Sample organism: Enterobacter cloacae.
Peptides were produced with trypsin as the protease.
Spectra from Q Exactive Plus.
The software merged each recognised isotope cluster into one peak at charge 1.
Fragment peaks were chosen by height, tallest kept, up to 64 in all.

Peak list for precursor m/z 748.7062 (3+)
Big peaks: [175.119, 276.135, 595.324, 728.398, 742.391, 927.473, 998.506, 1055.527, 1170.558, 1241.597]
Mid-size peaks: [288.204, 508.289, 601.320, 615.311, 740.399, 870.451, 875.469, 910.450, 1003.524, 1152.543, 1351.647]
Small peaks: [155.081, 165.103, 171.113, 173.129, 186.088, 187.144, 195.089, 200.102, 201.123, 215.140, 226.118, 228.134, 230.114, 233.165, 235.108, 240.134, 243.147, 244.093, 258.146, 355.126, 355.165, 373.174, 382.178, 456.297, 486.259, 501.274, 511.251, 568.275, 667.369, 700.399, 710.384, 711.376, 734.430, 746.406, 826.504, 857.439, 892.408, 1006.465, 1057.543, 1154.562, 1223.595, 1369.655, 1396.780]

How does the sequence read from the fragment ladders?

The 3+ precursor ion, m/z 748.7062, has neutral mass 2243.097 Da.

y ladder from the C-terminus, baseline water + proton = 19.018:
y1 175.119: +156.101 = R
y2 288.204: +113.085 = L/I
y4 508.289: +220.085 = tentatively G + Y, order unknown
y5 595.324: +87.035 = S
y6 742.391: +147.067 = F
y7 870.451: +128.060 = Q
y8 927.473: +57.022 = G
y9 998.506: +71.033 = A
y10 1055.527: +57.021 = G
y11 1170.558: +115.031 = a mass that would fit D
y12 1241.597: +71.039 = A
y13 1369.655: +128.058 = Q
End of the y ladder to MH+: 874.45 = a gap (residues unknown)

b series | from N-terminus | start H+ (1.007):
b2 243.147: +242.140 = tentatively E + L/I, or K + N, order unknown
b 615.311: +372.164 = a mass that would fit W + W
b 728.398: +113.087 = L/I
b 875.469: +147.071 = F
b 1003.524: +128.055 = Q

Together the steps give <gap 242.140><gap 372.164>LFQA<gap 115.031>GAGQFS<gap 220.085>LR, with each open stretch written as its mass. Any L could be I.

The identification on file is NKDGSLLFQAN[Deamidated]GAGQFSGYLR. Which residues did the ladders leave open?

242.140: NK, 242.138 by calculation
372.164: DGSL, 372.164 by calculation
115.031: N[Deamidated], 115.027 by calculation
220.085: GY, 220.085 by calculation
Its calculated mass is 2243.097 Da, and the precursor gives 2243.097.

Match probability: 99%
Assignments:
m/z 173.129: int SL-CO
m/z 175.119: y1
m/z 186.088: int GQ
m/z 200.102: int QA
m/z 201.123: int SL
m/z 226.118: b2-NH3
m/z 235.108: int FS
m/z 240.134: int GSL-H2O
m/z 243.147: b2
m/z 244.093: int AN[Deamidated]G
m/z 258.146: int GSL
m/z 276.135: int FQ
m/z 288.204: y2
m/z 373.174: int DGSL
m/z 508.289: y4
m/z 595.324: y5
m/z 615.311: b6
m/z 700.399: a7
m/z 710.384: b7-H2O
m/z 711.376: b7-NH3
m/z 728.398: b7
m/z 742.391: y6
m/z 870.451: y7
m/z 875.469: b8
m/z 910.450: y8-NH3
m/z 927.473: y8
m/z 998.506: y9
m/z 1003.524: b9
m/z 1055.527: y10
m/z 1057.543: b10-NH3
m/z 1152.543: y11-H2O
m/z 1170.558: y11
m/z 1223.595: y12-H2O
m/z 1241.597: y12
m/z 1351.647: y13-H2O
m/z 1369.655: y13